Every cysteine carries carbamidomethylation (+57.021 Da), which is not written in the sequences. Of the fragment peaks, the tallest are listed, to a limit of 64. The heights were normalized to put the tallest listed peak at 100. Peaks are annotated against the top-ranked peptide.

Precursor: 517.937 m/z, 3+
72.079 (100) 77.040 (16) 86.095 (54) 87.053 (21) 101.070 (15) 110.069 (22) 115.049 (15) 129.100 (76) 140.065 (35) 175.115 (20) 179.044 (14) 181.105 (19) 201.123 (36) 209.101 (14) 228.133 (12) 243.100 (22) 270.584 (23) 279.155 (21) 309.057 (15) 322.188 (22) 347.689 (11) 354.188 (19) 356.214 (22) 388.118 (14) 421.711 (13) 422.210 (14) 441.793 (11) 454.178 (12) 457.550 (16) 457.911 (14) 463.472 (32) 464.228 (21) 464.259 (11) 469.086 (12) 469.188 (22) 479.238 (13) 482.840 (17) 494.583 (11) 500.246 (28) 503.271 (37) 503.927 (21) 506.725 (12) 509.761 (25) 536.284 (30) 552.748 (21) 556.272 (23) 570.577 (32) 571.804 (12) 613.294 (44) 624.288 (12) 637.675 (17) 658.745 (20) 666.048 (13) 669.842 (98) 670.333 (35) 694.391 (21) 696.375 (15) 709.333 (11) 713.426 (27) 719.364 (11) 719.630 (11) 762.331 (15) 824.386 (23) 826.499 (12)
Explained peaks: imm(V) (72.079), imm(L/I) (86.095), a2 (87.053), imm(Q) (101.070), imm(H) (110.069), b2 (115.049), y1 (175.115), internal LNVH (464.259), y4-18 (500.246), y9^2 (556.272), y10^2 (613.294), y11^2 (669.842), y12^2 (719.364), y6 (762.331)
Best match: GGVLNVHLDEQSQR
Match probability: 90%
Share of listed intensity explained: 32%
Bonds covered: 6 of 13
Protein match: Putative isomerase (L484_025047, W9QT51)
Residues: 270-283
Order taken from the database: V6-L8, D9-Q13

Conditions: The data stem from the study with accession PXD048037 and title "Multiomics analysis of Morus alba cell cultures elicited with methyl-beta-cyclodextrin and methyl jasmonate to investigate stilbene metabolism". The sample was prepared from Morus alba. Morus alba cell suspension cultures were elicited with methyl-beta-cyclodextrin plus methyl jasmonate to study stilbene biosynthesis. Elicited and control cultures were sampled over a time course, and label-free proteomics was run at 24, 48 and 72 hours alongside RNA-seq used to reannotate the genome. Conditions of this sample: material: suspension culture cells; extract: total protein, phenol extraction, tryptic digest. Digest: trypsin. Tandem mass spectra were obtained on 6550 iFunnel Q-TOF LC/MS by means of CID fragmentation.